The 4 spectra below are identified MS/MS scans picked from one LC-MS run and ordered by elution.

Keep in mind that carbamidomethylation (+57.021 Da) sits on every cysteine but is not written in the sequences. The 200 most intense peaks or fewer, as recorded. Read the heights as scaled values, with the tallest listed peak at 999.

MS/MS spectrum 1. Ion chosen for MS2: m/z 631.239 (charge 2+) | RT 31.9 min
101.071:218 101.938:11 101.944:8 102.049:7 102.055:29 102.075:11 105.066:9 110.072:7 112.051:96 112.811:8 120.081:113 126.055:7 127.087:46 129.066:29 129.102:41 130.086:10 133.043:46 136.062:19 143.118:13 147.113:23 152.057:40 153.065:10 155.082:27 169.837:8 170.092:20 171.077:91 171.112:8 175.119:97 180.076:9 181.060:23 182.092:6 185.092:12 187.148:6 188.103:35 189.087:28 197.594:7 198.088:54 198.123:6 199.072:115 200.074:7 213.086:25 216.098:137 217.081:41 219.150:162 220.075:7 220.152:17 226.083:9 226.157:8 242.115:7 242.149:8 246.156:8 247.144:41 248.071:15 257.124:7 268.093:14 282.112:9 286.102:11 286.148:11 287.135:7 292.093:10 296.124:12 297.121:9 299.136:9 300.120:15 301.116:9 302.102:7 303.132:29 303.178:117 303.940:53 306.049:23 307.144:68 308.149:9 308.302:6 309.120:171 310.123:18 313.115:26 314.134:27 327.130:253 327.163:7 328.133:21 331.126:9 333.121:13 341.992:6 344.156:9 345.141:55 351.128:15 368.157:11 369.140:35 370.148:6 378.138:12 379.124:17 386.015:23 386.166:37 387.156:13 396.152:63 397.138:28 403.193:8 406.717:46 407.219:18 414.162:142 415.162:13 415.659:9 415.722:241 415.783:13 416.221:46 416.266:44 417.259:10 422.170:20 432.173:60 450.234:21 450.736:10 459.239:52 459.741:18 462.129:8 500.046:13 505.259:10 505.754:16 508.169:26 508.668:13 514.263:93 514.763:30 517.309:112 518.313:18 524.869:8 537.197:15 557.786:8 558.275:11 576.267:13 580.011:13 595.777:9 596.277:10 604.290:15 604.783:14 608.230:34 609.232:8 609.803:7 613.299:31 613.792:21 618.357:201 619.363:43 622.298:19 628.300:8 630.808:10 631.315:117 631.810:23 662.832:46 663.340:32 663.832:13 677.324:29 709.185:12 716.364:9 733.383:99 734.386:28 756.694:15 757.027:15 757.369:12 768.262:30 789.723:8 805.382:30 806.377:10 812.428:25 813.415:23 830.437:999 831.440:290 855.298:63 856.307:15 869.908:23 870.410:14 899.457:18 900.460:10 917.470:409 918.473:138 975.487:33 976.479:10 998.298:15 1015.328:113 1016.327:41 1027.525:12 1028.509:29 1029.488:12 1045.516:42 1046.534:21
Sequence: FVCSCADDCK (confidence 90%)
Source protein: Ectonucleotide pyrophosphatase/phosphodiesterase family member 1 (Enpp1, P06802)
Peaks accounted for:
120.081 → Imm-F
129.102 → y1-H2O
130.086 → y1-NH3
133.043 → Imm-C(cam)
147.113 → y1
219.150 → a2
220.152 → a2 13C
247.144 → b2
307.144 → y2
308.149 → y2 13C
422.170 → y3
508.169 → y8(2+)
508.668 → y8(2+) 13C
537.197 → y4
608.230 → y5
609.232 → y5 13C
768.262 → y6
855.298 → y7
856.307 → y7 13C
998.298 → y8-NH3
1015.328 → y8
1016.327 → y8 13C

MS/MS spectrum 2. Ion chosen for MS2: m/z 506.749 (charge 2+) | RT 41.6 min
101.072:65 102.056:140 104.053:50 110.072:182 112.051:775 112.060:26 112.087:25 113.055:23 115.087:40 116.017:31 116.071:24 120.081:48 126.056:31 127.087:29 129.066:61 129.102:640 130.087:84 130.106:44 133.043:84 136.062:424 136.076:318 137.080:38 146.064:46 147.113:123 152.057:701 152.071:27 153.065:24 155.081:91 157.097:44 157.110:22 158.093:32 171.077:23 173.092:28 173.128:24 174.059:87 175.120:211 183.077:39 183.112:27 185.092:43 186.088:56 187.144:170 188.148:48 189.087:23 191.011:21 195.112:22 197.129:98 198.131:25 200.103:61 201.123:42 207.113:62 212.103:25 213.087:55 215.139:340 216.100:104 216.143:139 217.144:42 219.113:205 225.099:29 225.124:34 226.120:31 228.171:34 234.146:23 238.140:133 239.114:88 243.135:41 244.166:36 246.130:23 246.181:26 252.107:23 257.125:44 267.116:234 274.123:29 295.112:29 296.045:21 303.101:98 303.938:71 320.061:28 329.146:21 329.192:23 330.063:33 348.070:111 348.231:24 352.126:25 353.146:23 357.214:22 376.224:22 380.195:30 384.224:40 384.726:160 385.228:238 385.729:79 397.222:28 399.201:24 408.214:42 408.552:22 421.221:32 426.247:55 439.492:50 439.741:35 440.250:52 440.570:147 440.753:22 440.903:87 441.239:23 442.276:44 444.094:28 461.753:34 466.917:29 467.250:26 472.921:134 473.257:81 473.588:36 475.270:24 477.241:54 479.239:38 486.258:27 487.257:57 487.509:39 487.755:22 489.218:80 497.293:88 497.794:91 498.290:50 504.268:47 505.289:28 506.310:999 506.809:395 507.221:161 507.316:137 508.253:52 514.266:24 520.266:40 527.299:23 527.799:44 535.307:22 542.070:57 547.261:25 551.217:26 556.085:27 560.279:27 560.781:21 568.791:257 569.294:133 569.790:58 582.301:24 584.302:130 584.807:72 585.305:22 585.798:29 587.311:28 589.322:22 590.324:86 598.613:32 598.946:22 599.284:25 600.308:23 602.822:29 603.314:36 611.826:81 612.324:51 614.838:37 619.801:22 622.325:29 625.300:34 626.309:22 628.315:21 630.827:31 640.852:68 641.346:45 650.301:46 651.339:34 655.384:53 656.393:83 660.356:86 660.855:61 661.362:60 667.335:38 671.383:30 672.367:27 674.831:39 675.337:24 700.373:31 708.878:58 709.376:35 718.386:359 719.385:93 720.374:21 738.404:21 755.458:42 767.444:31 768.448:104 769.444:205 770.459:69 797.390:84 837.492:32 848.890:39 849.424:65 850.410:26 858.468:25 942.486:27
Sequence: YMGALSQSR (confidence 90%)
Source protein: Hydroxylysine kinase (Hykk, Q5U5V2)
Peaks accounted for:
101.072 → Imm-Q
104.053 → Imm-M
112.087 → Imm-R-NH3
136.076 → Imm-Y
137.080 → Imm-Y 13C
157.110 → y1-H2O
158.093 → y1-NH3
175.120 → y1
267.116 → a2
295.112 → b2
352.126 → b3
477.241 → y4
590.324 → y5
700.373 → y7-H2O
718.386 → y7
719.385 → y7 13C
849.424 → y8

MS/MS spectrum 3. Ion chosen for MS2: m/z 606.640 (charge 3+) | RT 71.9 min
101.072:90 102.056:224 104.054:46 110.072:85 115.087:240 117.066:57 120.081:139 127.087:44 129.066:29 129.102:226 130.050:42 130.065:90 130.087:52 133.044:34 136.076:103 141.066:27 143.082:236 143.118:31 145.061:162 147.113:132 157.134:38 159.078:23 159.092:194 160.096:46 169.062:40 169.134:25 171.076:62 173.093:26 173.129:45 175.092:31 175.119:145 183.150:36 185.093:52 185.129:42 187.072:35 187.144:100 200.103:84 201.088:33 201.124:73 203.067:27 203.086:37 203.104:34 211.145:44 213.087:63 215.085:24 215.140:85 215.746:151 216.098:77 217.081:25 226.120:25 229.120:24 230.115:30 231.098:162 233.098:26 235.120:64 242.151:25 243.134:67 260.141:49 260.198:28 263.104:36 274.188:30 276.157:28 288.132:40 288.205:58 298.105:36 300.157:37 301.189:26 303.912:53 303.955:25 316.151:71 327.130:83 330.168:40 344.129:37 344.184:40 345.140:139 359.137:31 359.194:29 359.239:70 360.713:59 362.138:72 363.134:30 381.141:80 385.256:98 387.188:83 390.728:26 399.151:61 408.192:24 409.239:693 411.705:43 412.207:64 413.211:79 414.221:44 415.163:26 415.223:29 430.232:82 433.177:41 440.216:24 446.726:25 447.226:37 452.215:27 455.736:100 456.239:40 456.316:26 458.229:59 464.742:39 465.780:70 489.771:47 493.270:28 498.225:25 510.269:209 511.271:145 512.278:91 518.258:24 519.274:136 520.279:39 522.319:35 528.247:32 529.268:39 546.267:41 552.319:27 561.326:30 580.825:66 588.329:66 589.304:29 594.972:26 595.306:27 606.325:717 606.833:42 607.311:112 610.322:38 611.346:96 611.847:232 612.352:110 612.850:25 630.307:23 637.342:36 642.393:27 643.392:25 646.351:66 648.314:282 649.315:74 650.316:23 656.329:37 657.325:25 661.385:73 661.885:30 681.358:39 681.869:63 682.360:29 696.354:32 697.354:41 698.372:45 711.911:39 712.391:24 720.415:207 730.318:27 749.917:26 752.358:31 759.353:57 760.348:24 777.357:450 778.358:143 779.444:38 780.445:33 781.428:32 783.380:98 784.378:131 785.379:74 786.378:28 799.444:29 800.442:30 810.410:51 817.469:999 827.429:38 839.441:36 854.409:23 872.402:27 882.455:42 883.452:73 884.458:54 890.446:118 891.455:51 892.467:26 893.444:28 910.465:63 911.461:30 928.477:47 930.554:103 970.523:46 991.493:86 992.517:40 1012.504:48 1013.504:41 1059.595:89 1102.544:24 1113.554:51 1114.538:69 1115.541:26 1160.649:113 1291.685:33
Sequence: QGKLEAAETLEECALR (confidence 99%)
Source protein: Kinesin light chain 4 (Klc4, Q9DBS5)
Peaks accounted for:
101.072 → a1
102.056 → Imm-E
133.044 → Imm-C(cam)
169.062 → b2-NH3
175.119 → y1
260.141 → y4(2+)
288.205 → y2
316.151 → y5-NH3(2+)
359.239 → y3
414.221 → b8(2+)
455.736 → b9-H2O(2+)
456.239 → b9-H2O(2+) 13C
464.742 → b9(2+)
519.274 → y4
520.279 → y4 13C
610.322 → b6-NH3
630.307 → y5-H2O
648.314 → y5
649.315 → y5 13C
650.316 → y5 13C2
681.358 → b7-NH3
682.360 → b7-NH3 13C
759.353 → y6-H2O
777.357 → y6
778.358 → y6 13C
810.410 → b8-NH3
827.429 → b8
890.446 → y7
891.455 → y7 13C
910.465 → b9-H2O
911.461 → b9-H2O 13C
928.477 → b9
991.493 → y8
Looks chimeric with: AASDIAMTELPPTHPIR [z=3] - b2 143.082, b3 230.115, b4 345.140, y3 385.256, b5 458.229, y4 522.319, b6 529.268, y6 720.415, y7 817.469, y8 930.554, y9 1059.595, y10 1160.649, y11 1291.685

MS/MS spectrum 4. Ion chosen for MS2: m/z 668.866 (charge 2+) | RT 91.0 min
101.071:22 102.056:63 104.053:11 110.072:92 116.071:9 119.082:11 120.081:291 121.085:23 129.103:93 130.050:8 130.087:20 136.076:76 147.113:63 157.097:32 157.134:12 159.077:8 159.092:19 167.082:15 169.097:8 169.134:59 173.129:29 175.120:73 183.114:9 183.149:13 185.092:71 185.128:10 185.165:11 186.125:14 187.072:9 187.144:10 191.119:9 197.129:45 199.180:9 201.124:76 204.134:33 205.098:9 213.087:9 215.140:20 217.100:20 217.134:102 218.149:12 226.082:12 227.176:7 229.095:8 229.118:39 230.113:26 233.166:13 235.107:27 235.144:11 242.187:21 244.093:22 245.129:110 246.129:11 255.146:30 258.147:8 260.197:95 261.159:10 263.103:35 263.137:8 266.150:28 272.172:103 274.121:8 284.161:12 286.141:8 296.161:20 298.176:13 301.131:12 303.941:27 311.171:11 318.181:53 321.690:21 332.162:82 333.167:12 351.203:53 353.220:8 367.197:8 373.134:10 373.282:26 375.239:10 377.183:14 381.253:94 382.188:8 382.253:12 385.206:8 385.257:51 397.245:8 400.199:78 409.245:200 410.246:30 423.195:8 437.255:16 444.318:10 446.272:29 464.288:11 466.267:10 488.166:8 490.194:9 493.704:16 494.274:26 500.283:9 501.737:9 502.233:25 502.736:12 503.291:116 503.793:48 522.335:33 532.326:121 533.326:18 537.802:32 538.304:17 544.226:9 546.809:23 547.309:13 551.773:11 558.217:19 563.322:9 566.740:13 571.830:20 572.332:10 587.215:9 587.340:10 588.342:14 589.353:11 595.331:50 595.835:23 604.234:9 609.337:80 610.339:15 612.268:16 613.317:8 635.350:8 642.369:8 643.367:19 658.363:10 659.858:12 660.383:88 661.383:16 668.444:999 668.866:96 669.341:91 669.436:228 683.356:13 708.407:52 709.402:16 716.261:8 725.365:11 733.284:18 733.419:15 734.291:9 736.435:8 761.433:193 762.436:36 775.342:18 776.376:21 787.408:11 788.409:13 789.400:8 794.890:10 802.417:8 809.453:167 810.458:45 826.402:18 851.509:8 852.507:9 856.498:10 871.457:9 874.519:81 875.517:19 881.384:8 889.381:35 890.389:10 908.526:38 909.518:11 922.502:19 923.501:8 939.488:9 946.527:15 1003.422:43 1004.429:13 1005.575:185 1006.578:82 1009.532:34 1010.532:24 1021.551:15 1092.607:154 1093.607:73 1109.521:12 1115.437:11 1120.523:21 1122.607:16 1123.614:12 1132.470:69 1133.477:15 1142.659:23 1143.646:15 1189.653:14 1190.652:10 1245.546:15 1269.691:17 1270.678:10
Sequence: FPSPVTVYASIR (confidence 99%)
Source protein: Calcium-activated chloride channel regulator 1 (Clca1, Q9D7Z6)
Peaks accounted for:
120.081 → Imm-F
121.085 → Imm-F 13C
136.076 → Imm-Y
175.120 → y1
217.134 → a2
245.129 → b2
266.150 → internal-SPV-H2O
284.161 → internal-SPV
298.176 → internal-PVT
332.162 → b3
333.167 → b3 13C
375.239 → y3
397.245 → internal-PVTV
446.272 → y4
503.291 → y9(2+)
503.793 → y9(2+) 13C
537.802 → y10-H2O(2+)
538.304 → y10-H2O(2+) 13C
546.809 → y10(2+)
547.309 → y10(2+) 13C
595.331 → y11(2+)
595.835 → y11(2+) 13C
609.337 → y5
610.339 → y5 13C
659.858 → precursor-H2O(2+)
668.866 → precursor(2+)
708.407 → y6
809.453 → y7
810.458 → y7 13C
908.526 → y8
1005.575 → y9
1006.578 → y9 13C
1092.607 → y10
1093.607 → y10 13C
1189.653 → y11
1190.652 → y11 13C
Looks chimeric with: VYHPDYNNELTQFLPR [z=3] - y2 272.172, y3 385.257, b3 400.199, y4 532.326, y5 660.383, y6 761.433, b6 775.342, y7 874.519, b7 889.381, b9 1132.470

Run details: Source species: Mus musculus. Recorded for this sample: genotype: wild type; health: healthy. The protein sample was treated with trypsin for digestion. Tandem mass spectra were obtained on Q Exactive HF-X by means of HCD fragmentation.